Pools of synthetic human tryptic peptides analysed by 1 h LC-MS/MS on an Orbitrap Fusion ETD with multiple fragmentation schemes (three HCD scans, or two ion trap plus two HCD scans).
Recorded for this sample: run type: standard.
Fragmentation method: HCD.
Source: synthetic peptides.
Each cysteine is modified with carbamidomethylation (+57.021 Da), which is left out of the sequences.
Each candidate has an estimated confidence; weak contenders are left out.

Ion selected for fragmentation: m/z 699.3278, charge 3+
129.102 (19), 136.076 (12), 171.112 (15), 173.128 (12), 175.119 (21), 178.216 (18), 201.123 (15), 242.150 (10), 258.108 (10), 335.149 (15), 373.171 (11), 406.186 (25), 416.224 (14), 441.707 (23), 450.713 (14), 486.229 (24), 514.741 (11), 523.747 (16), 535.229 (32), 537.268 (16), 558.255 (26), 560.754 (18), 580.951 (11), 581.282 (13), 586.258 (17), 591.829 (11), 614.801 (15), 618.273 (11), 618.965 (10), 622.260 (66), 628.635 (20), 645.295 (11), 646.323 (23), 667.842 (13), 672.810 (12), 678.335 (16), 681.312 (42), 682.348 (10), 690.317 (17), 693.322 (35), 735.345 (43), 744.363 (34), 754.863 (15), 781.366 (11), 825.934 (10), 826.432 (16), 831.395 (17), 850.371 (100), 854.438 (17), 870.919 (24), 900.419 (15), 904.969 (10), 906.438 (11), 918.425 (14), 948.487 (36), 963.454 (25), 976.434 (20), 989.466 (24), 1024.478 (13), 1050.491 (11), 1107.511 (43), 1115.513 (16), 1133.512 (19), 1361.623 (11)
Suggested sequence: RESQGSVSSAGSLDLSEACR (near certain, 99%)
Mods: only the fixed ones; Molecular formula: C81H138N28O35S; Precursor error: +0.7 ppm; Explained intensity: 61%
Peak annotations: y1 175.119 | y2 335.149 | y3 406.186 | y4 535.229 | y5 622.260 | y6 735.345 | y7 850.371 | y8 963.454 | y9 1050.491 | y10 1107.511 | b5 558.255 | b6 645.295 | b7 744.363 | b8 831.395 | b9 918.425 | b10 989.466 | b11(2+) 523.747 | b12 1133.512 | b14 1361.623 | b14(2+) 681.312 | b16(2+) 781.366 | b9-H2O 900.419 | b9-H2O(2+) 450.713 | b10-H2O(2+) 486.229 | b11-H2O(2+) 514.741 | b12-H2O 1115.513 | b13-H2O(2+) 614.801 | b14-NH3(2+) 672.810 | precursor-H2O(3+) 693.322 | internal SL-CO 173.128 | internal SL 201.123 | internal GSLD 373.171